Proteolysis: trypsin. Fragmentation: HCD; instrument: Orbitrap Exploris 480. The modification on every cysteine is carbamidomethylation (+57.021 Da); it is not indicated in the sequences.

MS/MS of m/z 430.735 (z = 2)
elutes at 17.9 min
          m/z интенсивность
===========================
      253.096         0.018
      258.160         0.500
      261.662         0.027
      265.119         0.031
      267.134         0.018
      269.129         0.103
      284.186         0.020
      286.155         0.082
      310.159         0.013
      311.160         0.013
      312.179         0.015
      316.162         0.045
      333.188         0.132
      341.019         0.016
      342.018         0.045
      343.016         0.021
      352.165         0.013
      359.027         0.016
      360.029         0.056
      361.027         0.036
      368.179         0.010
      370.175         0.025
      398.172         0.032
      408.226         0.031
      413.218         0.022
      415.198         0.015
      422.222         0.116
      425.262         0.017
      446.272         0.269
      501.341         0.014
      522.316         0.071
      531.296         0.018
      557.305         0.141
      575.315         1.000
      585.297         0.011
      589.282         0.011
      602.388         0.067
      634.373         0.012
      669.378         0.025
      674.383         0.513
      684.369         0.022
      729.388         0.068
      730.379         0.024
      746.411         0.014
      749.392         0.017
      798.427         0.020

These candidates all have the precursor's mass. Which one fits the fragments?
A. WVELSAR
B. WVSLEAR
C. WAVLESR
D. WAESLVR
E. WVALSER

The answer is WVELSAR, option A. How many b and y ions does each candidate match? 6 for A, 3 for B, 1 for C, 1 for D and 4 for E.

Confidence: secure
Peak identities: y(5)+ = 575.315; y(6)+ = 674.383; a(2)+ = 258.160; y(4)+ = 446.272; y(5)-H2O+ = 557.305; y(3)+ = 333.188; p-NH3++ = 422.222; b(2)+ = 286.155; y(3)-NH3+ = 316.162; b(3)+ = 415.198
Looks chimeric with: AGSNYEFPIHR, charge 3, m/z 430.88; its peaks: y(2)+ = 312.179; y(3)+ = 425.262; y(4)+ = 522.316; y(5)+ = 669.378; y(6)+ = 798.427